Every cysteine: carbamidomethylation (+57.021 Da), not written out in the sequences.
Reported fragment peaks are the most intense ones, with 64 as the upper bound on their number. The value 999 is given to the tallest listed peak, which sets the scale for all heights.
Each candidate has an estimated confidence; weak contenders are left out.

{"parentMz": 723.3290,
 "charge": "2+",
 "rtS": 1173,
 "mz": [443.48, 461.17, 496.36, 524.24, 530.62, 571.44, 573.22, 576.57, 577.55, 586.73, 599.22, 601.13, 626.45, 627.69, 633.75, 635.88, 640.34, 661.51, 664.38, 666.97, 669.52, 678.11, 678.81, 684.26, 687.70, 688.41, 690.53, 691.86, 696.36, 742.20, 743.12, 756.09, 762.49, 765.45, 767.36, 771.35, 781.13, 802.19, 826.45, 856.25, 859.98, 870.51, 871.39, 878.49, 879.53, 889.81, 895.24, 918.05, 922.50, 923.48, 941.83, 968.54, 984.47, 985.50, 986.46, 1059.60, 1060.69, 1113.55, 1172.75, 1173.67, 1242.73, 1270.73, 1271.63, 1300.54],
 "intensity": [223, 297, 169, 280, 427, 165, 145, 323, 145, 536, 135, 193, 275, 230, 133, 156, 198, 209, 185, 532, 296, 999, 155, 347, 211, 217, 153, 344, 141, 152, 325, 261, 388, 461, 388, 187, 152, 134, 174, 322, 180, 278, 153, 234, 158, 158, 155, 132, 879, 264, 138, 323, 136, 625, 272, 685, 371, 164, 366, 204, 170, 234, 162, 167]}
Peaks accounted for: 461.17 = y4, 576.57 = y5 +D, 762.49 = y7 +SV, 922.50 = y8 +C, 1059.60 = y9 +H, 530.62 = y9++, 1172.75 = y10 +L, 586.73 = y10++, 666.97 = y11++ +C, 524.24 = b4, 684.26 = b5 +C, 771.35 = b6 +S, 870.51 = b7 +V, 985.50 = b8 +D, 1113.55 = b9 +Q, 1242.73 = b10 +E, 496.36 = a4, 577.55 = y5 iso1, 871.39 = b7 iso1, 923.48 = y8 iso1, 986.46 = b8 iso1, 1060.69 = y9 iso1, 1173.67 = y10 iso1
Top hit: LCLHCSVDQEGK (0.99)
PTMs: only the fixed ones
Elemental formula: C58H96N18O21S2
Error: -0.3 ppm
Matched intensity: 46%
Bond coverage: 10 of 11
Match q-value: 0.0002
From protein: Mast/stem cell growth factor receptor Kit (KIT, P10721)
Protein positions: 182-193
Observed mass: 1444.643 Da
Stretches of unproven order: G11-K12

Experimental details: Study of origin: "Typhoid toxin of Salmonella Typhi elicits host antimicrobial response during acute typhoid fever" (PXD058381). Species sampled: Homo sapiens. Experimental condition: material: blood plasma, immunodepleted of 14 abundant proteins. The peptides result from digestion with trypsin. For these measurements the instrument was LTQ Orbitrap Elite and fragmentation was done by CID. Fragment m/z values are accurate only to about 0.5.